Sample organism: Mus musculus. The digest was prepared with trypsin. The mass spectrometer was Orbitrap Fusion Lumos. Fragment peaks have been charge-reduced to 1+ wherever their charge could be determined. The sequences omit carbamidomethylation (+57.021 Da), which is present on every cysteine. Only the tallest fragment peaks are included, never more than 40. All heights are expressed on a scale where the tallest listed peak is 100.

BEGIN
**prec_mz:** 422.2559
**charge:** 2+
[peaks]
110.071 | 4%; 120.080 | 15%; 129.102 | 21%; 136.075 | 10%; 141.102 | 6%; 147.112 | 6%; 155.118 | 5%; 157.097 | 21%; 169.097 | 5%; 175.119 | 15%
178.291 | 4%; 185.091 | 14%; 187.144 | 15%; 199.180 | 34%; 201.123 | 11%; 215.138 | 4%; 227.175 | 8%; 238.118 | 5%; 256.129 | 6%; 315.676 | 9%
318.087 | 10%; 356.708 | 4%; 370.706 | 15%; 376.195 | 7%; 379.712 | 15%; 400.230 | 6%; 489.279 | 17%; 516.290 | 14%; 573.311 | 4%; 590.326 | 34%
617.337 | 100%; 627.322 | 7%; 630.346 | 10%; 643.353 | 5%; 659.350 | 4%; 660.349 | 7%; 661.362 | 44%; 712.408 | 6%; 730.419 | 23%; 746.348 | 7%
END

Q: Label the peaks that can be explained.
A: {"y1 +R": 175.119, "y4 +NNI": 516.290, "y5 +T": 617.337, "y6 +L": 730.419, "b2 +LL": 227.175, "y6-H2O": 712.408, "y6-H2O^2+": 356.708, "a2": 199.180}

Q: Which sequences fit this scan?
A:
1. LLTNNIR (90%)

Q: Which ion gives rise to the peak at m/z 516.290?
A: Assignment for m/z 516.290: y4, i.e. the last 4 residues (NNIR), charge 1+.

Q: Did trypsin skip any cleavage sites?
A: Zero.

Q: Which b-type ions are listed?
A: b2.